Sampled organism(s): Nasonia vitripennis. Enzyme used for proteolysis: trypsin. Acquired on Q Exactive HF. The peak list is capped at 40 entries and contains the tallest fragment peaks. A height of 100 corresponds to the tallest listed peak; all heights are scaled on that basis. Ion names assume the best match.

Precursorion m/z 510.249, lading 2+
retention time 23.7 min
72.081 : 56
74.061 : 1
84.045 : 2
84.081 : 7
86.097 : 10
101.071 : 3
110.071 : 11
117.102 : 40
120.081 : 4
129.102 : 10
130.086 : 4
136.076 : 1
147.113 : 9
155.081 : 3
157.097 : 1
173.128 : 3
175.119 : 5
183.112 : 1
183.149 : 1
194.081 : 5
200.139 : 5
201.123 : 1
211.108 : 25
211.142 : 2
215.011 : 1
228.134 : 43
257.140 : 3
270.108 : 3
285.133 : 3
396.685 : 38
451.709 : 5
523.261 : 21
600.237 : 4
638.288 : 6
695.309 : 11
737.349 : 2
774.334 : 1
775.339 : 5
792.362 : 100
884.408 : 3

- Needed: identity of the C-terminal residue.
  Arginine [R].

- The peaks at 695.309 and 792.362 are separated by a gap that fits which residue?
  Observed 97.053, residue mass 97.053, matched to proline (P).

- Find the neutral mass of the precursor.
  In daltons, 1018.483, from (m/z − 1.00728) × 2.

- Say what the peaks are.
  y1 +R 175.119 | y4 +SFN 523.261 | y5 +D 638.288 | y6 +G 695.309 | y7 +P 792.362 | y7^2 396.685 | b2 +VQ 228.134 | y7-17 775.339 | y8-18^2 451.709 | b2-17 211.108 | a2 200.139 | int. PG 155.081 | int. PGD 270.108 | imm(V) 72.081 | imm(Q-17) 84.045 | imm(Q) 101.071 | imm(F) 120.081

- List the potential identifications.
  VQPGDSFNR, very high, 99%

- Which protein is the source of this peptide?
  Heat shock protein 83 (100114164, A0A7M7G1R4), residues 397 to 405.